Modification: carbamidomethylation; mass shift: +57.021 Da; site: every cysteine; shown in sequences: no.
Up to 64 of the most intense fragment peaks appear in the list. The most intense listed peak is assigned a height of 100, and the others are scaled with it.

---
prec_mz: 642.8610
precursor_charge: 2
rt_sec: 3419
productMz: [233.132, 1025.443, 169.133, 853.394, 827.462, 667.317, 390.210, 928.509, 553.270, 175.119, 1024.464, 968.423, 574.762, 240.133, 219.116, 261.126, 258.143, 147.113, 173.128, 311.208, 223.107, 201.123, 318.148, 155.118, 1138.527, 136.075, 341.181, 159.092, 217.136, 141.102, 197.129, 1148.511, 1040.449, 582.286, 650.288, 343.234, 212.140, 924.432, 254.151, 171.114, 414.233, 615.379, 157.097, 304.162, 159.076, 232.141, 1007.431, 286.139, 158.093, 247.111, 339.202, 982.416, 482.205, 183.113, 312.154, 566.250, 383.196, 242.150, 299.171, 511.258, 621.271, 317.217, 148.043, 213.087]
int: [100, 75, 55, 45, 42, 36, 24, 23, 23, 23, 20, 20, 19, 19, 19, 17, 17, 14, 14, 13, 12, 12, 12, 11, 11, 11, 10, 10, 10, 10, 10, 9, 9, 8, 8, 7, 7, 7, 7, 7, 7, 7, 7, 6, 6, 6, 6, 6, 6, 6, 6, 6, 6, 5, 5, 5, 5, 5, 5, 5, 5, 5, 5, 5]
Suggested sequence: VGTVTPDVAQAVK
Reliability: firm
Modifications: none
Calculated mass: 1283.7085 Da
Bonds covered: 7 of 12
Protein match: Large ribosomal subunit protein uL1 (rplA, Q1LI17)
Taxon: Cupriavidus metallidurans
Neutral mass: 1283.707 Da
Peak identities: y(8) at 827.462, y(9) at 928.509, b(3)-H2O at 240.133, b(3) at 258.143, y(1) at 147.113, y(8)^2 at 414.233, y(6) at 615.379, b(2) at 157.097, b(4)-H2O at 339.202, y(3) at 317.217

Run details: Taxon: Cupriavidus metallidurans CH34. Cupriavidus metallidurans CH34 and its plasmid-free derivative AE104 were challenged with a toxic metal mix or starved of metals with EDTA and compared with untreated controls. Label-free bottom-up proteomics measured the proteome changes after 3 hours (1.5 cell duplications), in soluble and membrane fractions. Conditions of this sample: medium: Tris-buffered mineral salt medium with sodium gluconate. Protease: trypsin. How were the spectra acquired? On Orbitrap Exploris 480, using HCD.